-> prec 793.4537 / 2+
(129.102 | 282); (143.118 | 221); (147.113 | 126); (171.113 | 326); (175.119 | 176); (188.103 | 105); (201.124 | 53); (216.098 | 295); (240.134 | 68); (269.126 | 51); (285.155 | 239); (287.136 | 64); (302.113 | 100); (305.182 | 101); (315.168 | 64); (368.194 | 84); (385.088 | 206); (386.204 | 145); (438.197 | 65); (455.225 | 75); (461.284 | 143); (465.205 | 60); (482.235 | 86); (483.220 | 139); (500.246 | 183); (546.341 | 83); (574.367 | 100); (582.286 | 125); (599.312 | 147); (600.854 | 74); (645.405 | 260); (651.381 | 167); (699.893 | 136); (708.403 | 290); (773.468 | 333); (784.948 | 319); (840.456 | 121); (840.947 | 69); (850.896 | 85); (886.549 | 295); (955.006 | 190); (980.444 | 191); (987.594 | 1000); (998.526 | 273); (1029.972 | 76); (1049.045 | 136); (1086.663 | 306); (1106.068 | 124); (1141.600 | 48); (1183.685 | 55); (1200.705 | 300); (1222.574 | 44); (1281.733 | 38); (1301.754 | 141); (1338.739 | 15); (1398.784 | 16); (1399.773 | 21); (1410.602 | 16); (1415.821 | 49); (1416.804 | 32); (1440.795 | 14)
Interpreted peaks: 147.11 = y1 +K, 305.18 = y3 +GT, 461.28 = y4 +R, 574.37 = y5 +L, 645.41 = y6 +A, 773.47 = y7 +Q, 886.55 = y8 +L, 987.59 = y9 +T, 1086.66 = y10 +V, 1200.71 = y11 +N, 600.85 = y11²⁺, 1301.75 = y12 +T, 651.38 = y12²⁺, 708.40 = y13²⁺ +N, 171.11 = b2 +VA, 285.16 = b3 +N, 386.20 = b4 +T, 500.25 = b5 +N, 599.31 = b6 +V, 1281.73 = b12, 1338.74 = b13 +G, 129.10 = y1-H2O, 1183.69 = y11-NH3, 699.89 = y13-NH3²⁺, 368.19 = b4-H2O, 482.24 = b5-H2O, 483.22 = b5-NH3, 582.29 = b6-NH3, 143.12 = a2, 784.95 = precursor-NH3²⁺, 188.10 = int NT-CO, 201.12 = int VT, 216.10 = int NT, 269.13 = int ANT-H2O, 287.14 = int ANT, 315.17 = int TNV
Best candidate: VANTNVTLQALRGTK, probability 99%
Modified residues: none | Formula: C67H120N22O22 | Calculated monoisotopic mass: 1584.8948 Da | Precursor error: -1.2 ppm | Source protein: Sal-like protein 4 (Sall4, Q8BX22) | Position in protein: 171-185 | Precursor neutral mass: 1584.893 Da

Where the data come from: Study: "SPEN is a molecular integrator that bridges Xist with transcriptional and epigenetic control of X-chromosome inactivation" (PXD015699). Biological source: Mus musculus. Sample details: material: nuclear extract; extract: GFP-trap immunoprecipitate. The sample was digested using trypsin. Precursors were fragmented using HCD; instrument: Q Exactive HF-X.